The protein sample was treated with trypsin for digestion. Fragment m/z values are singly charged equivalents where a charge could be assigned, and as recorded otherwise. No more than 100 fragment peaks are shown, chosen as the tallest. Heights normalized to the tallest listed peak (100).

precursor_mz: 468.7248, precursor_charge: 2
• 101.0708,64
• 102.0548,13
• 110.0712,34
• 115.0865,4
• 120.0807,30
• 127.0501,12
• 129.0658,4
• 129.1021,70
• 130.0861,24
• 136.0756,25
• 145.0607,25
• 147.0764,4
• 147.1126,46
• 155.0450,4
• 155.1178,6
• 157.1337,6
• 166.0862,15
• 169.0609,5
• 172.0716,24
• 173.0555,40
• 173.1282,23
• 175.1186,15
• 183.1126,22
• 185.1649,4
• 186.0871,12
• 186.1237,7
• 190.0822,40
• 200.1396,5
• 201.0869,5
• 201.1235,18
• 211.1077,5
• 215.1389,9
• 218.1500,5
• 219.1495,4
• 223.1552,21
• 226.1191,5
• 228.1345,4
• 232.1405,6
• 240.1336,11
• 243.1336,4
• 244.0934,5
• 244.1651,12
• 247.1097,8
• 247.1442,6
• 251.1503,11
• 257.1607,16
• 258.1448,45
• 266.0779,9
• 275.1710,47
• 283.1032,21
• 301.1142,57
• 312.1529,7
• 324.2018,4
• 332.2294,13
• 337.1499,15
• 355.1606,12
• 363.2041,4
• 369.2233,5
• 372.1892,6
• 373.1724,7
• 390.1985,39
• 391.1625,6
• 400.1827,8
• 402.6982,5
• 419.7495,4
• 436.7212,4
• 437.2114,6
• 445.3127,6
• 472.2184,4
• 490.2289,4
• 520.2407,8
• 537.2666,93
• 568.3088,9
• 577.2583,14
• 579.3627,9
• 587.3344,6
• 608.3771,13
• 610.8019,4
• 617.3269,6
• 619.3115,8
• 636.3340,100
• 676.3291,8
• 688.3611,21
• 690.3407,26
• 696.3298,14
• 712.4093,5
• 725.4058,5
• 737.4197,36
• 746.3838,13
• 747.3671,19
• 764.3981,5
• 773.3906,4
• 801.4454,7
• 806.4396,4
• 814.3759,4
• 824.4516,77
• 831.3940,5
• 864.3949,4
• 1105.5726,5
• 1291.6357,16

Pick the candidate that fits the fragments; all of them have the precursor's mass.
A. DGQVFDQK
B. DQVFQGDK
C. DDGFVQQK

A
Per candidate, the matched b and y ions number 9 for A, 3 for B and 2 for C.

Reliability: confident
Peak labels: Imm-Q (101.0708); Imm-F (120.0807); y1-18 (129.1021); y1-17 (130.0861); a2 (145.0607); y1 (147.1126); b2-18 (155.0450); b2 (173.0555); y2-18 (257.1607); y2-17 (258.1448); y2 (275.1710); b3-18 (283.1032); b3 (301.1142); y3-18 (372.1892); y3-17 (373.1724); y3 (390.1985); internal-FDQ (391.1625); b4 (400.1827); y7-17^2+ (402.6982); internal-QVFD (490.2289); y4-17 (520.2407); y4 (537.2666); y5-17 (619.3115); y5 (636.3340); y6-18 (746.3838); y6-17 (747.3671); y6 (764.3981)